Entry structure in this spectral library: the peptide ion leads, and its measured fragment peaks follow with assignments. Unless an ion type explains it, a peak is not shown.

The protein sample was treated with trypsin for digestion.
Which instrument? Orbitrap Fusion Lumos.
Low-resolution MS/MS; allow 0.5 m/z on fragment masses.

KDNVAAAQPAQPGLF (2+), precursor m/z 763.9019
{279.20, 1866} [y2]
{433.26, 9999} [y4]
{434.25, 541} [y4 isotope]
{457.31, 579} [b4]
{528.30, 876} [b5]
{543.34, 628} [y5-H2O]
{599.30, 1016} [b6]
{670.32, 1694} [b7]
{729.47, 1122} [y7]
{754.96, 3244} [precursor-H2O 2+]
{780.41, 507} [b8-H2O]
{781.45, 1048} [b8-NH3]
{798.41, 4045} [b8]
{966.62, 1360} [b10]
{1077.56, 926} [b11-NH3]
{1094.55, 3471} [b11]
{1095.50, 776} [b11 isotope]
Reliability: 0.99